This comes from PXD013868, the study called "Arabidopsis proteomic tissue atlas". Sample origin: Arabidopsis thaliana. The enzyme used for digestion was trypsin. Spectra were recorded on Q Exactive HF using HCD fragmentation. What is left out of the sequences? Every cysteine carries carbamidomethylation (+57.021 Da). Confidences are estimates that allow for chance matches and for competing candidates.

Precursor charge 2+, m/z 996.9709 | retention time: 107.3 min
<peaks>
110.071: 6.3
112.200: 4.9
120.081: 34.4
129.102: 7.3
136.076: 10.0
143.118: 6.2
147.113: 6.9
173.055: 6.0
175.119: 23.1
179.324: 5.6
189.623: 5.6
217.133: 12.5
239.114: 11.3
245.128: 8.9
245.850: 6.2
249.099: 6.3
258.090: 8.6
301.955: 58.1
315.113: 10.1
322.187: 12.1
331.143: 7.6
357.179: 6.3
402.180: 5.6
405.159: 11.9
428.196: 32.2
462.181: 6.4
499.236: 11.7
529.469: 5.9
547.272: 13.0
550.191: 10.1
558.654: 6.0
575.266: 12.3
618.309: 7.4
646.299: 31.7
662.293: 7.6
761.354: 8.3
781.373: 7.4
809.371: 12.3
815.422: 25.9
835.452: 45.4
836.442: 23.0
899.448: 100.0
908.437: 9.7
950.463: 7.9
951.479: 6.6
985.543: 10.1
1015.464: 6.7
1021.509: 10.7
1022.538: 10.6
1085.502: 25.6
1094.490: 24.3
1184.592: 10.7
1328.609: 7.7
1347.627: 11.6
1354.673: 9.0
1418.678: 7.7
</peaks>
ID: FPCGLAYVADPGYM[Oxidation]LFR 98%
Mods: oxidation on M14
Theoretical neutral mass: 1991.9274 Da
Precursor mass error: -0.1 ppm
Cleavages seen: 10 of 16
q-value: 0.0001
Stretches of unproven order: F1-P2, A9-D10, P11-L15
What each peak is:
175.119: y1
322.187: y2
899.448: y7
1085.502: y9
1184.592: y10
1347.627: y11
1418.678: y12
245.128: b2
405.159: b3
462.181: b4
575.266: b5
646.299: b6
809.371: b7
908.437: b8
1094.490: b10
835.452: y7-CH4SO
1021.509: y9-CH4SO
1354.673: y12-CH4SO
217.133: a2
547.272: a5
618.309: a6
781.373: a7
258.090: int. PC
315.113: int. PCG
331.143: int. CGL
402.180: int. CGLA
428.196: int. PCGL
499.236: int. PCGLA
662.293: int. PCGLAY
120.081: imm(F)
136.076: imm(Y)